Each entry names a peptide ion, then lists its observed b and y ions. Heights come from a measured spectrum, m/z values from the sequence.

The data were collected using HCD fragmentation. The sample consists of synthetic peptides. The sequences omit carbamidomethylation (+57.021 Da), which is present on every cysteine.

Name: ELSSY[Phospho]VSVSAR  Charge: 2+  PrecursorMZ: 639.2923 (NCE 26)
175.119 70 y(1)
243.134 220 b(2)
246.156 60 y(2)
330.166 50 b(3)
333.188 500 y(3)
432.257 170 y(4)
474.713 400 y(8)²⁺
518.229 999 y(9)²⁺
519.289 689 y(5)
574.771 80 y(10)²⁺
618.357 639 y(6)
660.228 30 b(5)
759.296 20 b(6)
861.387 360 y(7)
948.419 390 y(8)
1035.451 749 y(9)

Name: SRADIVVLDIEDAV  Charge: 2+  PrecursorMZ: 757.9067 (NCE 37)
118.086 70 y(1)
189.123 100 y(2)
371.216 80 b(7)²⁺
427.758 20 b(8)²⁺
430.204 190 b(4)
485.272 30 b(9)²⁺
543.289 180 b(5)
642.357 500 b(6)
741.425 509 b(7)
854.509 210 b(8)
969.536 999 b(9)
1082.620 60 b(10)
1211.663 60 b(11)
1326.690 110 b(12)

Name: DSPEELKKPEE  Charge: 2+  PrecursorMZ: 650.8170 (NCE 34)
148.060 20 y(1)
203.066 90 b(2)
277.103 40 y(2)
300.119 20 b(3)
374.156 410 y(3)
429.162 50 b(4)
436.740 140 y(7)²⁺
501.261 70 y(8)²⁺
502.251 200 y(4)
549.787 999 y(9)²⁺
558.204 40 b(5)
577.290 10 b(10)²⁺
593.304 170 y(10)²⁺
630.346 150 y(5)
743.430 90 y(6)
872.472 320 y(7)
927.478 30 b(8)
1001.515 90 y(8)
1098.568 50 y(9)

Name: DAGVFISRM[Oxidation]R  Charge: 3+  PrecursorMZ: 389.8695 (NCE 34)
175.119 521 y(1)
187.071 608 b(2)
244.093 261 b(3)
339.689 174 y(5)²⁺
413.224 695 y(6)²⁺
462.758 174 y(7)²⁺
491.269 999 y(8)²⁺
526.787 87 y(9)²⁺

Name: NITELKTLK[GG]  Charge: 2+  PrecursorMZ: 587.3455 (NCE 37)
228.134 220 b(2)
329.182 70 b(3)
457.271 170 b(8)²⁺
458.225 20 b(4)
603.382 280 y(4)
716.466 330 y(5)
800.451 70 b(7)
845.509 230 y(6)
946.557 999 y(7)
1059.641 20 y(8)

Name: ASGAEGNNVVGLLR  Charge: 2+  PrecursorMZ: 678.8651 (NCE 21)
159.076 50 b(2)
175.119 270 y(1)
216.098 130 b(3)
287.135 370 b(4)
288.203 470 y(2)
401.287 100 y(3)
416.178 450 b(5)
458.309 999 y(4)
473.199 70 b(6)
535.801 140 y(10)²⁺
557.377 739 y(5)
571.320 140 y(11)²⁺
587.242 60 b(7)
599.831 529 y(12)²⁺
643.347 220 y(13)²⁺
656.445 210 y(6)
701.285 70 b(8)
770.488 240 y(7)
800.353 220 b(9)
884.531 190 y(8)
899.422 270 b(10)
941.553 799 y(9)
956.443 30 b(11)
1069.527 120 b(12)
1070.595 460 y(10)
1141.632 20 y(11)
1182.611 80 b(13)
1198.654 60 y(12)

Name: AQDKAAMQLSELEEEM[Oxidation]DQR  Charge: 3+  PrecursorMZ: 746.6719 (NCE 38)
175.119 260 y(1)
200.103 220 b(2)
303.178 999 y(2)
315.130 60 b(3)
418.204 60 y(3)
422.703 40 b(8)²⁺
514.262 160 b(5)
565.240 60 y(4)
585.299 240 b(6)
694.282 140 y(5)
716.340 190 b(7)
823.325 250 y(6)
844.398 240 b(8)
952.368 250 y(7)
957.482 50 b(9)
1065.452 100 y(8)
1281.526 50 y(10)

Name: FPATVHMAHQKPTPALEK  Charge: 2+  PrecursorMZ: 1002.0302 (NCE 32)
147.113 90 y(1)
245.128 160 b(2)
276.155 140 y(2)
316.166 150 b(3)
389.239 150 y(3)
417.213 180 b(4)
460.277 80 y(4)
516.282 110 b(5)
557.329 999 y(5)
653.341 300 b(6)
658.377 100 y(6)
723.869 70 b(13)²⁺
744.393 320 y(13)²⁺
755.430 829 y(7)
784.381 270 b(7)
793.927 130 y(14)²⁺
807.914 110 b(15)²⁺
844.451 220 y(15)²⁺
855.418 400 b(8)
864.456 190 b(16)²⁺
879.970 80 y(16)²⁺
883.525 330 y(8)
928.496 270 y(17)²⁺
928.977 549 b(17)²⁺
992.477 260 b(9)
1011.583 120 y(9)
1120.536 350 b(10)
1148.642 350 y(10)
1219.679 430 y(11)
1248.631 400 b(11)
1350.720 340 y(12)
1446.731 130 b(13)
1487.779 430 y(13)
1586.847 90 y(14)
1758.932 80 y(16)

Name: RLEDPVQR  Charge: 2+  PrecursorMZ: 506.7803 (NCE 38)
175.119 290 y(1)
270.192 20 b(2)
303.178 20 y(2)
399.235 90 b(3)
499.299 999 y(4)
514.262 849 b(4)
611.315 50 b(5)
614.326 30 y(5)
710.383 90 b(6)
743.368 30 y(6)
838.442 40 b(7)
856.452 60 y(7)

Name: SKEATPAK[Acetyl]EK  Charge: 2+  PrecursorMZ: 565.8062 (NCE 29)
147.113 40 y(1)
216.134 559 b(2)
276.155 40 y(2)
345.177 250 b(3)
416.214 100 b(4)
446.261 30 y(3)
517.262 140 b(5)
522.290 150 y(9)²⁺
614.351 669 y(5)
715.398 290 y(6)
786.436 529 y(7)
915.478 999 y(8)